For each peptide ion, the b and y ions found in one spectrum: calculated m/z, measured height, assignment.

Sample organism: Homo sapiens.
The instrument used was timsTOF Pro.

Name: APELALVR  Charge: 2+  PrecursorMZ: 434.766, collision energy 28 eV
> 387.27[0.474] <y3>
> 411.22[0.283] <b4>
> 458.31[0.799] <y4>
> 482.26[0.314] <b5>
> 571.39[0.572] <y5>
> 700.44[1.000] <y6>
> 797.49[0.433] <y7>

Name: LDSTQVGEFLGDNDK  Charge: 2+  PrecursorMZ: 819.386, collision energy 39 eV
> 262.14[1.000] <y2>
> 417.20[0.743] <b4>
> 491.21[0.581] <y4>
> 545.26[0.463] <b5>
> 548.23[0.949] <y5>
> 644.33[0.559] <b6>
> 661.32[0.257] <y6>
> 701.35[0.581] <b7>
> 808.38[0.559] <y7>
> 937.43[0.544] <y8>
> 977.46[0.559] <b9>
> 994.45[0.618] <y9>
> 1093.52[0.382] <y10>
> 1221.57[0.316] <y11>
> 1409.65[0.184] <y13>

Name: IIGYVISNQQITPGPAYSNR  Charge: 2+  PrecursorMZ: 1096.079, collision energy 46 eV
> 447.26[1.000] <b4>
> 546.33[0.683] <b5>
> 659.41[0.548] <b6>
> 764.37[0.711] <y7>
> 861.42[0.635] <y8>
> 962.47[0.692] <y9>
> 1075.55[0.567] <y10>
> 1203.61[0.269] <y11>
> 1330.74[0.461] <b12>
> 1331.67[0.548] <y12>
> 1445.71[0.433] <y13>
> 1532.75[0.760] <y14>

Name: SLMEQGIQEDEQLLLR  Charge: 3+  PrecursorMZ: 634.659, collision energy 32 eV
> 332.16[0.541] <b3>
> 401.29[0.341] <y3>
> 461.21[1.000] <b4>
> 589.27[0.859] <b5>
> 642.43[0.882] <y5>
> 646.29[0.859] <b6>
> 721.39[0.624] <y12^2>
> 759.37[0.553] <b7>
> 771.47[0.376] <y6>
> 886.50[0.871] <y7>
> 1015.54[0.435] <y8>
> 1131.50[0.106] <b10>

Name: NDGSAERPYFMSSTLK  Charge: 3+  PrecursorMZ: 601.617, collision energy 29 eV
> 361.24[0.549] <y3>
> 448.28[0.379] <y4>
> 535.31[0.456] <y5>
> 537.27[0.502] <y9^2>
> 615.32[0.436] <y10^2>
> 666.35[0.887] <y6>
> 679.84[0.395] <y11^2>
> 715.36[0.528] <y12^2>
> 772.33[0.046] <b14^2>
> 787.39[1.000] <y14^2>
> 813.42[0.441] <y7>
> 827.36[0.385] <b8>
> 844.90[0.405] <y15^2>
> 1073.53[0.210] <y9>

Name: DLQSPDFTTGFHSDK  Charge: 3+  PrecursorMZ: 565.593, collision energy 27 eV
> 444.21[0.269] <b4>
> 520.25[0.353] <y9^2>
> 626.29[0.388] <y11^2>
> 656.29[0.493] <b6>
> 669.80[1.000] <y12^2>
> 717.32[0.533] <b13^2>
> 733.83[0.736] <y13^2>
> 1338.60[0.097] <y12>

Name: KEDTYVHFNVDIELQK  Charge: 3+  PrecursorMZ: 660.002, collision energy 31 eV
> 437.21[0.593] <b7^2>
> 517.30[0.583] <y4>
> 567.76[1.000] <b9^2>
> 621.83[0.621] <y10^2>
> 630.38[0.505] <y5>
> 637.28[0.374] <b5>
> 671.36[0.236] <y11^2>
> 674.81[0.659] <b11^2>
> 736.35[0.599] <b6>
> 745.41[0.533] <y6>
> 803.42[0.539] <y13^2>
> 844.48[0.346] <y7>
> 852.42[0.654] <b14^2>
> 860.93[0.978] <y14^2>
> 873.41[0.483] <b7>
> 916.45[0.934] <b15^2>
> 925.45[0.478] <y15^2>
> 958.52[0.330] <y8>
> 1020.48[0.505] <b8>
> 1105.59[0.269] <y9>
> 1242.65[0.121] <y10>

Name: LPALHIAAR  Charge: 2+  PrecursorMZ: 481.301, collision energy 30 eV
> 282.18[0.542] <b3>
> 317.19[0.596] <y3>
> 430.28[1.000] <y4>
> 532.32[0.452] <b5>
> 567.34[0.697] <y5>
> 645.41[0.197] <b6>
> 680.42[0.372] <y6>
> 751.46[0.814] <y7>
> 848.51[0.776] <y8>

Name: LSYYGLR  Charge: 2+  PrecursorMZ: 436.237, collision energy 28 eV
> 345.22[0.285] <y3>
> 508.29[0.285] <y4>
> 584.27[0.214] <b5>
> 671.35[1.000] <y5>
> 758.38[0.559] <y6>

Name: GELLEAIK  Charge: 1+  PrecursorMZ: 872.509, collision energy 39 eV
> 300.16[0.817] <b3>
> 331.23[1.000] <y3>
> 413.24[0.492] <b4>
> 460.28[0.675] <y4>
> 613.32[0.683] <b6>
> 686.44[0.667] <y6>
> 726.40[0.842] <b7>